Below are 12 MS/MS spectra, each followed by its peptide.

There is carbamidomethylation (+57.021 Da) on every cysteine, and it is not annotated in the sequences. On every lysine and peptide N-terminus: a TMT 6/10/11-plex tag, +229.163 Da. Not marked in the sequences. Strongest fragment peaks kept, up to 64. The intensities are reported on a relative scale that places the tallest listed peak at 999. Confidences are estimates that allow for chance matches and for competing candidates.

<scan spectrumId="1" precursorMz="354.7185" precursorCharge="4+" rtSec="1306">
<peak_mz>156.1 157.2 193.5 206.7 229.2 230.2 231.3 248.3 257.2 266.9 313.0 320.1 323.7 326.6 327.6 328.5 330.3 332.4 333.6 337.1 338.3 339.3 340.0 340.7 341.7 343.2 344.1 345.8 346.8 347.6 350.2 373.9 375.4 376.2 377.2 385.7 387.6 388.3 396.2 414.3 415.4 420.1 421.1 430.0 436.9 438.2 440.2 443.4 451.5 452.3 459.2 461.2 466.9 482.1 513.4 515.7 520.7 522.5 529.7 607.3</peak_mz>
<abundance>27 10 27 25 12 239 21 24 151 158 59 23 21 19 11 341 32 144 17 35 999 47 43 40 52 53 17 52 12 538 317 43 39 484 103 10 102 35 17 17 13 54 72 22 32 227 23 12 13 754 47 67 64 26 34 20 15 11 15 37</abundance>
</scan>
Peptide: RIFQEHK [high]
Peak assignments: b5++ = 452.3; b6+++ = 347.6; y1 = 376.2; precursor-H2O++++ = 350.2; y2++ = 257.2; y1 iso1 = 377.2; b4++ = 387.6; y5++ = 459.2; y2 = 513.4

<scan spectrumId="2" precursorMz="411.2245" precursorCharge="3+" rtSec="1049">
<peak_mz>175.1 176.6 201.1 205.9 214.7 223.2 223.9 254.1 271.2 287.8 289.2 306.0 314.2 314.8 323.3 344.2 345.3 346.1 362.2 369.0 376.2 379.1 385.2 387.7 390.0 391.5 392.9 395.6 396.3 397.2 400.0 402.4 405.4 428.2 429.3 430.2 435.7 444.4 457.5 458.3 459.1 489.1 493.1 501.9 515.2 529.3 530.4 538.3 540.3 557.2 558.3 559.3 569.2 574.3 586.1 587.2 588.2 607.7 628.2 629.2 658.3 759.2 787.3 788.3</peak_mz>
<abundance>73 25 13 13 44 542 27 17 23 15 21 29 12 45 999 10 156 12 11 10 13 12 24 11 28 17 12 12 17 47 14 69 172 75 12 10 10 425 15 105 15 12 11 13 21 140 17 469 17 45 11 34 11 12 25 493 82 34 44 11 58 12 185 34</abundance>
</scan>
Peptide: DLEAENRR [high]
Peak assignments: y5++ = 323.3; y3++ = 223.2; b3 = 587.2; y7++ = 444.4; b5 = 787.3; precursor-H2O+++ = 405.4; b1 = 345.3; b7++ = 529.3; b2 = 458.3; b3 iso1 = 588.2; y3-NH3 = 428.2; y1 = 175.1; b4 = 658.3; y4-NH3 = 557.2; a3 = 559.3; b5 iso1 = 788.3; b5-H2O++ = 385.2; b2 iso1 = 459.1; y3-NH3 iso1 = 429.3; y4-NH3 iso1 = 558.3

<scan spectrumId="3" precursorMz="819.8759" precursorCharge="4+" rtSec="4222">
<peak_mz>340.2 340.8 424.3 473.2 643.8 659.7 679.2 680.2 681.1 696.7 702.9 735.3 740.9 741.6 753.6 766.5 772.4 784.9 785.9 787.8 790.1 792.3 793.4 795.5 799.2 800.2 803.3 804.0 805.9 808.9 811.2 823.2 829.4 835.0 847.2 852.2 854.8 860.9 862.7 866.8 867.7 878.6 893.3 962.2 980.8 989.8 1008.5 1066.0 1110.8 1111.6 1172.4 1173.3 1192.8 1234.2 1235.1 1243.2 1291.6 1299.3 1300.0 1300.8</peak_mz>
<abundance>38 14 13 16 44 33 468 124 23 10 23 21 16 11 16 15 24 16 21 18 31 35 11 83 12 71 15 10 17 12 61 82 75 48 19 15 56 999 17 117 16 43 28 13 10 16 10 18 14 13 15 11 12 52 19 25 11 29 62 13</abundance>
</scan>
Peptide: DTSENADGQNDENKEDYTIPDEYR [fairly high]
Peak assignments: y5 = 679.2; y5 iso1 = 680.2; y5++ = 340.2; y6 = 792.3; y7 = 893.3; y17+++ = 772.4; y6 iso1 = 793.4

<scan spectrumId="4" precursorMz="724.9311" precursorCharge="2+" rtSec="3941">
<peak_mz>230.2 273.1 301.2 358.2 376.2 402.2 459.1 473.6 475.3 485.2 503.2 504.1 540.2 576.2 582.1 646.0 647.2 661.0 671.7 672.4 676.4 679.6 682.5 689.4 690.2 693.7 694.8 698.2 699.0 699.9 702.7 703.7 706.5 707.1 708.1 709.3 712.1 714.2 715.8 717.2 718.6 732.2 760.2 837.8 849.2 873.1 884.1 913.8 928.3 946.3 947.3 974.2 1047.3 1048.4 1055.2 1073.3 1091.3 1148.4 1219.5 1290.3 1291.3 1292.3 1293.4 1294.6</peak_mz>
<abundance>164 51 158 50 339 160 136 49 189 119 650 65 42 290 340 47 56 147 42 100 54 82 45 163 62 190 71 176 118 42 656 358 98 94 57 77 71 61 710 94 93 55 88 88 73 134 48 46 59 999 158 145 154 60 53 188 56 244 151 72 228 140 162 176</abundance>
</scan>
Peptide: ATTPCITVK [high]
Peak assignments: y6 = 946.3; precursor-H2O++ = 715.8; b3 = 503.2; b4-H2O = 582.1; y1 = 376.2; y3 = 576.2; y8 = 1148.4; y2 = 475.3; b8 = 1073.3; y4 = 689.4; b2 = 402.2; b1 = 301.2; y6 iso1 = 947.3; y7 = 1047.3; b7 = 974.2; b6 = 873.1; b3-H2O = 485.2; y4-NH3 = 672.4; b5 = 760.2; y5 = 849.2; b3 iso1 = 504.1; y4 iso1 = 690.2; y7 iso1 = 1048.4; y6-H2O = 928.3; a5 = 732.2; a1 = 273.1; y1-H2O = 358.2; y6++ = 473.6

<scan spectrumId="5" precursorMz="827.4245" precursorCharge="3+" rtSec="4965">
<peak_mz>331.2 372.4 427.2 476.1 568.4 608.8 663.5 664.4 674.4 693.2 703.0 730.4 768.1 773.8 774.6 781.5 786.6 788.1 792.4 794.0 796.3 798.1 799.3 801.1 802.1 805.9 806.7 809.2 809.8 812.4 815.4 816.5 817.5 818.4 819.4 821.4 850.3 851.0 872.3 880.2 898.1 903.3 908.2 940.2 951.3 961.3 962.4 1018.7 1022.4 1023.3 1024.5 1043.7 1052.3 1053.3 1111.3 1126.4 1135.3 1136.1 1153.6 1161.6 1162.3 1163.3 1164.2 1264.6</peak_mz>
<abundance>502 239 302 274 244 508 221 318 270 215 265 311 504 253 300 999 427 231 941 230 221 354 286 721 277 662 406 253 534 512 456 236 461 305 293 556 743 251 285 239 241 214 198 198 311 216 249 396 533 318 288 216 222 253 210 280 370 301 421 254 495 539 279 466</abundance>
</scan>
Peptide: FTTSDVAAIETGWELSPDRR [high]
Peak assignments: b5 = 781.5; y15++ = 850.3; y14++ = 801.1; precursor-H2O+++ = 821.4; b8 = 1022.4; y10++ = 608.8; y2 = 331.2; b10 = 1264.6; b19++ = 1153.6; b8 iso1 = 1023.3; y17++ or b7 = 951.3; y12++ = 730.4; y7 = 872.3; b11-H2O++ = 674.4; b12-H2O++ = 703.0; b6 = 880.2; y6++ = 372.4; y19++ = 1052.3; y19-H2O++ = 1043.7; y16++ = 908.2

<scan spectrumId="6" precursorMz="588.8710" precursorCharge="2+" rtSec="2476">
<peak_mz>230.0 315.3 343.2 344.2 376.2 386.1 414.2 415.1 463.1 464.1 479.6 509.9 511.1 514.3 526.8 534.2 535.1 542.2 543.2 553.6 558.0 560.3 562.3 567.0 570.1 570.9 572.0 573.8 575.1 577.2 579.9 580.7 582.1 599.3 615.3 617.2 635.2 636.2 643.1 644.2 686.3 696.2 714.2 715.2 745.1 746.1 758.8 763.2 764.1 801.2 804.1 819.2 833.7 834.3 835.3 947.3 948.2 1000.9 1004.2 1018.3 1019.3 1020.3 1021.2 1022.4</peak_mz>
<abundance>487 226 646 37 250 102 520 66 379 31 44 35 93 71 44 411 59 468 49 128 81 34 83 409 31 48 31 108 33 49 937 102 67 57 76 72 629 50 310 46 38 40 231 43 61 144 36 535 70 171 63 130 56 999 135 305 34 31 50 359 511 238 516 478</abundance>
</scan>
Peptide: LAQTASK [high]
Peak assignments: y6 = 834.3; precursor-H2O++ = 579.9; b1 = 343.2; y4 = 635.2; y5 = 763.2; b2 = 414.2; b3 = 542.2; y3 = 534.2; y2 = 463.1; b4 = 643.1; y1 = 376.2; b5 = 714.2; b6 = 801.2; y6 iso1 = 835.3; a2 = 386.1; a4 = 615.3; y4-H2O = 617.2; y5 iso1 = 764.1; b2 iso1 = 415.1; y3 iso1 = 535.1; y4 iso1 = 636.2; b3 iso1 = 543.2; b4 iso1 = 644.2; b5 iso1 = 715.2; b5-H2O = 696.2; a5 = 686.3; y2 iso1 = 464.1

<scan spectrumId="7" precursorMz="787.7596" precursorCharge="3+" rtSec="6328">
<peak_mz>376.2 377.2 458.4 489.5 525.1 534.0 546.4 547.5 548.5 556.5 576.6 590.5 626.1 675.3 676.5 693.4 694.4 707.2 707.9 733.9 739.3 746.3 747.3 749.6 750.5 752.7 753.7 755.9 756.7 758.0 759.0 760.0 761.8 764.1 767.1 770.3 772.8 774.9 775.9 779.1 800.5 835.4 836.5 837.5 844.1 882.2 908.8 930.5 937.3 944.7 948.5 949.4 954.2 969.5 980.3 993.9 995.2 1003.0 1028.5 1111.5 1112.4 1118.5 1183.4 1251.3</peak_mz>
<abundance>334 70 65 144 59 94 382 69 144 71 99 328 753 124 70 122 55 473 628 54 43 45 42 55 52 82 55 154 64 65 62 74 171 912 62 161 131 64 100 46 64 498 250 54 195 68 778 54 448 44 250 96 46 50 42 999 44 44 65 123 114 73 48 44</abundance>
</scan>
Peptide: NNHVLDSGLAYICEGLK [high]
Peak assignments: b16++ = 993.9; b12++ = 764.1; b14++ = 908.8; b10++ = 626.1; y5 = 835.4; b11++ = 707.2; b15++ = 937.3; y3 = 546.4; y1 = 376.2; b9++ = 590.5; y5 iso1 = 836.5; y6 = 948.5; b13++ = 844.1; y2 = 489.5; y4 = 675.3; y7 = 1111.5; y6 iso1 = 949.4; b8++ = 534.0; y4 iso1 = 676.5; y1 iso1 = 377.2; y3 iso1 = 547.5; y6-H2O = 930.5

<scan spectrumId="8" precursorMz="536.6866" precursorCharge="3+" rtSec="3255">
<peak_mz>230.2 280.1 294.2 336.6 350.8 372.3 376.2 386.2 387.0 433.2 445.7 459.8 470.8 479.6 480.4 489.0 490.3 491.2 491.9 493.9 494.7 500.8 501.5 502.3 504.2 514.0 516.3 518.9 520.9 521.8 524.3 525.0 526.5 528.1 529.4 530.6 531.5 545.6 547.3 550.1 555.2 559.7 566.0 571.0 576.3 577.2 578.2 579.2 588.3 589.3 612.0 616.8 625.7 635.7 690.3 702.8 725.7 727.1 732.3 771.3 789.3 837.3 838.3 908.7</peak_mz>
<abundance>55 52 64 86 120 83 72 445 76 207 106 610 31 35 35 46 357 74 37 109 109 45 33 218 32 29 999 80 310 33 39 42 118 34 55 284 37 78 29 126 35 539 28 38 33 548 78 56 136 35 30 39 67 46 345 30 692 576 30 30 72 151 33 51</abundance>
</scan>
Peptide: KLAFLSGGK [high]
Peak assignments: b5++ = 516.3; b4++ = 459.8; y4 = 577.2; b6++ = 559.7; b3++ = 386.2; y3 = 490.3; y5 = 690.3; precursor-H2O+++ = 530.6; y8-H2O++ = 502.3; y2 = 433.2; y6 = 837.3; b7++ = 588.3; b2++ = 350.8; y7-H2O++ = 445.7; y5-H2O++ = 336.6; y4 iso1 = 578.2; y3 iso1 = 491.2; y1 = 376.2; b8++ = 616.8; y6 iso1 = 838.3

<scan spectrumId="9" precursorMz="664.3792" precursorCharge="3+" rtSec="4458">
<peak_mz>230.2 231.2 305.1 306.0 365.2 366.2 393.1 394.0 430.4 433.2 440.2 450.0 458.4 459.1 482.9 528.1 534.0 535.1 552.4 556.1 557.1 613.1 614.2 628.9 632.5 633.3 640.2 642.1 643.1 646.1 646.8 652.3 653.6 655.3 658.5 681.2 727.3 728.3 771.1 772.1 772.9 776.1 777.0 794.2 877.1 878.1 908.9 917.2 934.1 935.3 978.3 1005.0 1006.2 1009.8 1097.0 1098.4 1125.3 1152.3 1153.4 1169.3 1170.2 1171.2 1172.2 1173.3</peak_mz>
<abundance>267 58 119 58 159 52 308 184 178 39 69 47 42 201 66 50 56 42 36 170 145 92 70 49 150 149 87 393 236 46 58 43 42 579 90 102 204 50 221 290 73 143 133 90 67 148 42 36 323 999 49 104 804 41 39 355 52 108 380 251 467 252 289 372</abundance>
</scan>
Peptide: SIPISPSASQIQIQHR [fairly high]
Peak assignments: b5 = 727.3; b2 = 430.4; y5 = 681.2; precursor-H2O+++ = 658.5; y3 = 440.2; b5 iso1 = 728.3

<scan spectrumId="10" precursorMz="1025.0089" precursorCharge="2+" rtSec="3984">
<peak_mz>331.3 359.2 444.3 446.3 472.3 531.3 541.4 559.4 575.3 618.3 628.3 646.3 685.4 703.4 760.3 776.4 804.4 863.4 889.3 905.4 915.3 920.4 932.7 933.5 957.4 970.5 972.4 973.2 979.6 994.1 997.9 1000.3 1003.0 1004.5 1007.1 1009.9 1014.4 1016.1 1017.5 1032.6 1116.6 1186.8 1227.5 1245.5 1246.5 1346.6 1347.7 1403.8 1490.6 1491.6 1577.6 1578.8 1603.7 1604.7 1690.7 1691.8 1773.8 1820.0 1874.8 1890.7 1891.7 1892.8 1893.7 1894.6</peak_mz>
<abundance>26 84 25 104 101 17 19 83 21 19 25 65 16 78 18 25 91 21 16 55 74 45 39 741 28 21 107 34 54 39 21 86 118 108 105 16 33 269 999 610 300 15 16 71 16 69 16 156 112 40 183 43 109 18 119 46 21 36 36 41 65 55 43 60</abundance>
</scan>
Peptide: ELSSGTEVPGCQEGLTR [high]
Peak assignments: y9 = 1017.5; b7 = 933.5; b8 = 1032.6; y10 = 1116.6; precursor-H2O++ = 1016.1; y15 = 1577.6; y13 = 1403.8; y16 = 1690.7; y14 = 1490.6; b13 = 1603.7; a8 = 1004.5; y4 = 446.3; b2 = 472.3; b6 = 804.4; b1 = 359.2; b3 = 559.4; b7-H2O = 915.3; y11 = 1245.5; b4 = 646.3; a7 = 905.4; y16 iso1 = 1691.8; y8 = 920.4; y14 iso1 = 1491.6; b16 = 1874.8; b8-H2O = 1014.4; a1 = 331.3; b4-H2O = 628.3; a6 = 776.4; a2 = 444.3; b15 = 1773.8; y5 = 575.3; y7 = 863.4; b3-H2O = 541.4; b13 iso1 = 1604.7; a3 = 531.3; y11 iso1 = 1246.5; y11-H2O = 1227.5

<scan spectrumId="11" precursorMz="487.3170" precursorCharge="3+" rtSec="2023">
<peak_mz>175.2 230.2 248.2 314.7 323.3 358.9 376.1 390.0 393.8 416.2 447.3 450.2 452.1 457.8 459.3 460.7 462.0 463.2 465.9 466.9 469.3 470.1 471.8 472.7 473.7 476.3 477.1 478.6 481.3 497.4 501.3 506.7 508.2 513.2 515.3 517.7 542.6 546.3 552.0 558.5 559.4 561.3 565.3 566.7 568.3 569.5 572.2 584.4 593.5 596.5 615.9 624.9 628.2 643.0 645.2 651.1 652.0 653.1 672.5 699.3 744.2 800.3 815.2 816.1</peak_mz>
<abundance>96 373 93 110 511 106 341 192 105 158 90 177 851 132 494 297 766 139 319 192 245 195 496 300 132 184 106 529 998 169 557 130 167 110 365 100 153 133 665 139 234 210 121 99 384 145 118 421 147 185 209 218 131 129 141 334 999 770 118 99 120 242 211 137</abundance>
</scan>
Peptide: TGASVVAIRK [high]
Peak assignments: precursor-H2O+++ = 481.3; y7++ = 501.3; b5++ = 323.3; b3 = 459.3; y1 = 376.1; b7 or y5 = 815.2; b9++ = 542.6; b5 or y3 = 645.2; b4 = 546.3; y6++ = 457.8; y9++ = 565.3; b6 = 744.2; y4-NH3 = 699.3

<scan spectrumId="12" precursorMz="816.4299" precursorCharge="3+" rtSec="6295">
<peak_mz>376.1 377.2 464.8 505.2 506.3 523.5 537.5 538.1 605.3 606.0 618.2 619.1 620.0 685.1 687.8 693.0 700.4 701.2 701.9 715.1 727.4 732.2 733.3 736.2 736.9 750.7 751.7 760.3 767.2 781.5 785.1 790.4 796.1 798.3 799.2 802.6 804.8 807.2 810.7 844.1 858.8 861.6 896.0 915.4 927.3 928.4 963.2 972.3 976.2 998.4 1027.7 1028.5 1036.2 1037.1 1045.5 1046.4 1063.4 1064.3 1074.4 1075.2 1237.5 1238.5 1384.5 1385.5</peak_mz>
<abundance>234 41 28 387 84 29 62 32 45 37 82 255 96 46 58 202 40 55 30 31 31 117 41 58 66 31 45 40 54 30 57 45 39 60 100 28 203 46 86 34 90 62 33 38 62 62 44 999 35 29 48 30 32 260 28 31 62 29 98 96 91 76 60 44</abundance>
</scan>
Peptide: LVDQIEFYFSDENLEK [high]
Peak assignments: b14++ = 972.3; y2 = 505.2; b8++ = 619.1; y1 = 376.1; b9++ = 693.0; y4 = 732.2; b7 = 1074.4; b8 = 1237.5; b12++ = 858.8; precursor-H2O+++ = 810.7; y2 iso1 = 506.3; y3 = 618.2; b8 iso1 = 1238.5; y7 = 1063.4; b6 = 927.3; b5 = 798.3; b9 = 1384.5; b10++ = 736.2; b4 = 685.1; b9 iso1 = 1385.5; y1 iso1 = 377.2; y4 iso1 = 733.3; b13++ = 915.4; y6 = 976.2; y7 iso1 = 1064.3

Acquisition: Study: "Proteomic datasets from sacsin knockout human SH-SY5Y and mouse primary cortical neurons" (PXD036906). Material from Mus musculus was analysed. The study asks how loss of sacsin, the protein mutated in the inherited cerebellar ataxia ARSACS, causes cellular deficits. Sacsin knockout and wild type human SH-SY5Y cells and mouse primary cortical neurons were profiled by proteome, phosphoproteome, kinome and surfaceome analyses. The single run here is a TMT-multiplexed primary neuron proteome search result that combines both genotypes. Enzyme used for proteolysis: trypsin. For these spectra the fragmentation method was CID. Fragments were measured at unit resolution, so match them within 0.5 m/z.